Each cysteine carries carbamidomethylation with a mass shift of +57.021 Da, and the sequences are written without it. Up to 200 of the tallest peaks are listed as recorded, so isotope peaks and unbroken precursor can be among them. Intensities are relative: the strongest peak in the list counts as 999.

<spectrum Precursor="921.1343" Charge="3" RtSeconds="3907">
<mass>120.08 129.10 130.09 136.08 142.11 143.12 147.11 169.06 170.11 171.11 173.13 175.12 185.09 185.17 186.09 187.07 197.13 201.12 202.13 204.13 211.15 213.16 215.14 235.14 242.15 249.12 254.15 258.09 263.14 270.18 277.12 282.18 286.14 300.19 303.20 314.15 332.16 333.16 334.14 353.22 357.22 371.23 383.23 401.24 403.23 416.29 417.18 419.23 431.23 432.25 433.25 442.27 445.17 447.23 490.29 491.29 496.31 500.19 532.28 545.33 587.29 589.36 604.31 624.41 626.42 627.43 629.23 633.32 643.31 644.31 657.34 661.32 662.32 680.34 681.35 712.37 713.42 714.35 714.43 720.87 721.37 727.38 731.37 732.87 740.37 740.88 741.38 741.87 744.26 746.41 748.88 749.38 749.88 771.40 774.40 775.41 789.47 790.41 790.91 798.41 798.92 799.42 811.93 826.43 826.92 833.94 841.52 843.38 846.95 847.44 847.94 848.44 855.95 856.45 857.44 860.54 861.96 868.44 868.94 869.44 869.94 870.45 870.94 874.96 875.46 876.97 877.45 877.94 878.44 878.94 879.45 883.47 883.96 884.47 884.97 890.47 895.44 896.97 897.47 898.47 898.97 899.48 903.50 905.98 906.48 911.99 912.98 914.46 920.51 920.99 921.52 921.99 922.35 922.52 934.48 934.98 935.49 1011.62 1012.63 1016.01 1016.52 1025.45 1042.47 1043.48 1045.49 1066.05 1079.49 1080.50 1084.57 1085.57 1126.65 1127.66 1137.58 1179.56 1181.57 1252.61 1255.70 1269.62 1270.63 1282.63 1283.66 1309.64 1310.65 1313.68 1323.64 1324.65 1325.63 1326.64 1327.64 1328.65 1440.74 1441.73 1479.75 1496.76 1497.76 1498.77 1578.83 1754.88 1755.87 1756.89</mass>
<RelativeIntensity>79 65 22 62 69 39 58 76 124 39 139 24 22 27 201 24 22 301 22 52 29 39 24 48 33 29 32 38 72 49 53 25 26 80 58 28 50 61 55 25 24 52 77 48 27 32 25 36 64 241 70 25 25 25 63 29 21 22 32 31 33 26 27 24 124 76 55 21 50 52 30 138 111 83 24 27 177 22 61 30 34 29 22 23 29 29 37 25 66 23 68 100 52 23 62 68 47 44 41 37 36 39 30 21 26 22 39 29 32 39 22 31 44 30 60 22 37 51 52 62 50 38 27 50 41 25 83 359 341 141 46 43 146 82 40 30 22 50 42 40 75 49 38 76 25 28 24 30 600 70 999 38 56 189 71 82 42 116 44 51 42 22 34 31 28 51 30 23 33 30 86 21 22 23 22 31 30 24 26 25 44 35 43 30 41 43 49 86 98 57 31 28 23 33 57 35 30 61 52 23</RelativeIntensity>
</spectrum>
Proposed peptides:
* GQFEGIVYLPCNQEN[Deamidated]GLKPALPSTK | 0.99
PTMs: deamidation on N15
Elemental formula: C123H193N31O39S
Calculated mass: 2760.3793 Da
Mass error: +0.7 ppm
Intensity explained: 27%
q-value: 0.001
Observed mass: 2760.381 Da
Identified fragments:
120.08 immonium F
129.10 y1-H2O
130.09 y1-NH3
136.08 immonium Y
147.11 y1
169.06 b2-NH3
186.09 b2
270.18 GIV internal
282.18 PAL internal
286.14 N[Deamidated]GL internal
333.16 b3
334.14 FEG internal
357.22 y7++
432.25 y4
433.25 GIVY internal
445.17 b4-NH3
447.23 FEGI internal
500.19 PCNQ internal
545.33 y5
629.23 PCNQE internal
713.42 y7
714.35 b7-NH3
714.43 y7 isotope
731.37 b7
740.88 y14-NH3++
741.38 y14-NH3++ isotope
741.87 y14-NH3++ 2nd isotope
744.26 PCNQEN[Deamidated] internal
841.52 y8
877.94 y16++
878.44 y16++ isotope
878.94 y16++ 2nd isotope
879.45 y16++ 3rd isotope
934.48 y17++
934.98 y17++ isotope
1011.62 y10
1016.01 y18++
1126.65 y11
1127.66 y11 isotope
1255.70 y12
1754.88 y16
1755.87 y16 isotope
1756.89 y16 2nd isotope

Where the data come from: The sample originates from Dehalobacter restrictus. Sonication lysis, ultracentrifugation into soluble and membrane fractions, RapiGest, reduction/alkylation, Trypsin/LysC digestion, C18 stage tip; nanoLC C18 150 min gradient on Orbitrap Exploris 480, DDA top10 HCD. Digest: trypsin. Spectra were recorded on Orbitrap Exploris 480 using HCD fragmentation.